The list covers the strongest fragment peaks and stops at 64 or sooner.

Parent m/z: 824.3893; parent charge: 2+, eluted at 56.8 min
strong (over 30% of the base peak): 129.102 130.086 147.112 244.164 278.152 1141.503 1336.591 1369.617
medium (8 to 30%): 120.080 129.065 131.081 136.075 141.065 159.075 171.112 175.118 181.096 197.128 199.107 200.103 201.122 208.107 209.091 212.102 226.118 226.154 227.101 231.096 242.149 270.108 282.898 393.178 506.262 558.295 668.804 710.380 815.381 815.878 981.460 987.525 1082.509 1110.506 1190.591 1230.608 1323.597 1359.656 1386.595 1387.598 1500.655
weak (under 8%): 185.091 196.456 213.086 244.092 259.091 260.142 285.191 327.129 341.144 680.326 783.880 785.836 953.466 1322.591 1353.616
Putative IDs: {"GTEEDQPRIDIDMK via the M+1 peak": "90%"}
Modifications: none
Chemical formula: C67H111N19O27S
Cleavages seen: 9 of 13
Neutral mass: 1646.764 Da (M+1 peak)
Order not shown by the fragments: G1-T2, P7-D10
Ion assignments: 147.11 (y1) | 278.15 (y2) | 393.18 (y3) | 506.26 (y4) | 987.53 (y8) | 558.30 (y9(2+)) | 1230.61 (y10) | 1359.66 (y11) | 680.33 (y11(2+)) | 159.08 (b2) | 1141.50 (b10) | 1369.62 (b12) | 1500.66 (b13) | 129.10 (y1-H2O) | 130.09 (y1-NH3) | 260.14 (y2-H2O) | 141.07 (b2-H2O) | 270.11 (b3-H2O) | 131.08 (a2) | 213.09 (TE-H2O internal) | 226.12 (QP internal) | 231.10 (TE internal) | 244.09 (DQ internal) | 259.09 (EE internal) | 341.14 (DQP internal) | 710.38 (PRIDID internal)

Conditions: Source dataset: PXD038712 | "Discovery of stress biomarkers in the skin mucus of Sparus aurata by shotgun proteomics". The sample material stems from Sparus aurata. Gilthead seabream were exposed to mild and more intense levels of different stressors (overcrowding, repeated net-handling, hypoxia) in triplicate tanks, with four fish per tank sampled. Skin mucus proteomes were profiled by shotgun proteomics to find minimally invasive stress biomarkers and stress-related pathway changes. Recorded for this sample: material: skin mucus; treatment: hypoxia. The proteins underwent trypsin digestion. MS used: Q Exactive.